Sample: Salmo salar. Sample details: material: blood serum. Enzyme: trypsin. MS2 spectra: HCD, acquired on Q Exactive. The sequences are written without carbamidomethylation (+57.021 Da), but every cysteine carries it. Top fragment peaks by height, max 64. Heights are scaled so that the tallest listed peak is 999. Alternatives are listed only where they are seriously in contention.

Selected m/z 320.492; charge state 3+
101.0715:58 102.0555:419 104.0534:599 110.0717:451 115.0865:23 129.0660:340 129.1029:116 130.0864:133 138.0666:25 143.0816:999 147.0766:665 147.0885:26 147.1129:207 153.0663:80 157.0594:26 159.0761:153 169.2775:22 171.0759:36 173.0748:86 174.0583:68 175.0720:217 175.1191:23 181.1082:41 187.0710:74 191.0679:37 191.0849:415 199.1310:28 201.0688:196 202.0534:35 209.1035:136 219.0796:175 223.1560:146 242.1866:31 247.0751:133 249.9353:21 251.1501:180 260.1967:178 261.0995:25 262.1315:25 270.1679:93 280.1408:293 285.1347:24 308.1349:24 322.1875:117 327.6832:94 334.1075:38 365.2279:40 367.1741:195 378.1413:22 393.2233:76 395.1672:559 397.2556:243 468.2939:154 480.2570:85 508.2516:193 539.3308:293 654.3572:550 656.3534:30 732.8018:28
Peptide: SSMDAAHIK
Estimated probability: 0.99
Mods: none | Molecular formula: C39H66N12O14S | Monoisotopic mass: 958.4542 Da | Bonds covered: 7 of 8 | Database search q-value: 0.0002 | Order taken from the database: none
Fragment annotation:
104.0534,imm. M
110.0717,imm. H
115.0865,internal AA-28
129.1029,y_1-18
130.0864,y_1-17
143.0816,internal AA
147.0766,a_2
147.1129,y_1
157.0594,b_2-18
159.0761,internal DA-28
175.0720,b_2
181.1082,internal AH-28
187.0710,internal DA
191.0849,internal SM-28
199.1310,y_3^2
201.0688,internal SM-18
209.1035,internal AH
219.0796,internal SM
223.1560,internal HI-28
242.1866,y_2-18
247.0751,internal MD
251.1501,internal HI
260.1967,y_2
270.1679,y_5^2
280.1408,internal AAH
322.1875,internal AHI
327.6832,y_6^2
334.1075,internal SMD
393.2233,internal AAHI
395.1672,internal DAAH
397.2556,y_3
468.2939,y_4
539.3308,y_5
654.3572,y_6